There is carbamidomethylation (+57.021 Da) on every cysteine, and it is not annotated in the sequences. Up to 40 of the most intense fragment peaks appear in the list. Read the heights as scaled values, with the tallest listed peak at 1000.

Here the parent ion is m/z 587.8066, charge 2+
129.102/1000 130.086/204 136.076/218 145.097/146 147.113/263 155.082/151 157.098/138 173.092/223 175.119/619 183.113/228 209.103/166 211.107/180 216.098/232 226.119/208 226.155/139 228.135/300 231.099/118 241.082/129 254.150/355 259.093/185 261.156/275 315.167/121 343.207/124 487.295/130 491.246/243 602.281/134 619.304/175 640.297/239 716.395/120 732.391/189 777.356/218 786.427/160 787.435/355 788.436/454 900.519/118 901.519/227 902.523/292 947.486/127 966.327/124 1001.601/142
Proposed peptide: INSQIQTENK (confidence 0.99)
Formula: C48H83N15O19
Calculated mass: 1173.5990 Da
Precursor error: -0.3 ppm
Intensity explained: 35%
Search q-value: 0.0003
Species: Treponema denticola
Precursor neutral mass: 1173.599 Da
Stretches of unproven order: I1-N2, T7-E8
Fragment ions:
129.102 → y1-H2O
130.086 → y1-NH3
147.113 → y1
211.107 → b2-NH3
228.135 → b2
261.156 → y2
315.167 → b3
491.246 → y4
602.281 → y5-NH3
619.304 → y5
732.391 → y6
947.486 → y8

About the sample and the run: The sample was obtained from Treponema denticola ATCC 35405. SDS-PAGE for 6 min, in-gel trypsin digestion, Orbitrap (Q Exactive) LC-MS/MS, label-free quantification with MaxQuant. Proteolytic enzyme: trypsin. MS/MS on Q Exactive, fragmentation by HCD.